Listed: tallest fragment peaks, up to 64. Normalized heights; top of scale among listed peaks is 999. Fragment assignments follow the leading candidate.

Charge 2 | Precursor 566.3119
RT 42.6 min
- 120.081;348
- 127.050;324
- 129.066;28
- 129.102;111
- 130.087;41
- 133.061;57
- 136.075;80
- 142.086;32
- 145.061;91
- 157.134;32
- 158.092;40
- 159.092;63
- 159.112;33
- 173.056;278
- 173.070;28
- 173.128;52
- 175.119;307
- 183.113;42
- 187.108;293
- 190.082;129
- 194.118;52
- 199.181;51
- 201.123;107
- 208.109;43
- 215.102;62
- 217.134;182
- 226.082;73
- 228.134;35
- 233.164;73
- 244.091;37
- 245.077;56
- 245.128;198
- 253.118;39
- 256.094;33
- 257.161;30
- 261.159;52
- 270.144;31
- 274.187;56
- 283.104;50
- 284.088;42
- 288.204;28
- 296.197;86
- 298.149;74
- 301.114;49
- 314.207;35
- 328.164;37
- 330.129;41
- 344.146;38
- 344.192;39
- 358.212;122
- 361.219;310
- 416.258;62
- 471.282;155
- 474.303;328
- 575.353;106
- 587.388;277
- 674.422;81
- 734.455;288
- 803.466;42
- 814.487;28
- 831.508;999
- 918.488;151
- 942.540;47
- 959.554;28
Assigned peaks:
ion	m/z
y1	175.119
y2	274.187
y3	361.219
y4	474.303
y5	587.388
y6	734.455
y7	831.508
y7^2	416.258
b2	173.056
b3	301.114
y1-17	158.092
y2-17	257.161
y3-17	344.192
y7-17	814.487
y8-17	942.540
y8-18^2	471.282
b3-18	283.104
b3-17	284.088
a2	145.061
internal-SV-28	159.112
internal-IS-28	173.128
internal-IS-18	183.113
internal-SV	187.108
internal-IS	201.123
internal-PF-28	217.134
internal-FL-28	233.164
internal-DQ	244.091
internal-PF	245.128
internal-FL	261.159
internal-LIS-18	296.197
internal-LIS	314.207
internal-PFL	358.212
immonium F	120.081
Likeliest peptide: GDQPFLISVR 0.99
Modified residues: none | Error: +0.7 ppm | Intensity explained: 72% | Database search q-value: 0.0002 | Protein match: Low-density lipoprotein receptor-related protein 2 (Lrp2, A2ARV4) | Protein positions: 1744-1753 | Species: Mus musculus

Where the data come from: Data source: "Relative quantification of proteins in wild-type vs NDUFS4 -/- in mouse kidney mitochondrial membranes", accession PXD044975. Taxonomy: Mus musculus. Recorded for this sample: material: kidney mitochondrial membranes; genotype: Ndufs4 knockout (-/-); health: Leigh syndrome model; time: age 4-5 weeks. Proteolysis was carried out with trypsin. The instrument in this experiment was Q Exactive HF; ions were fragmented by HCD.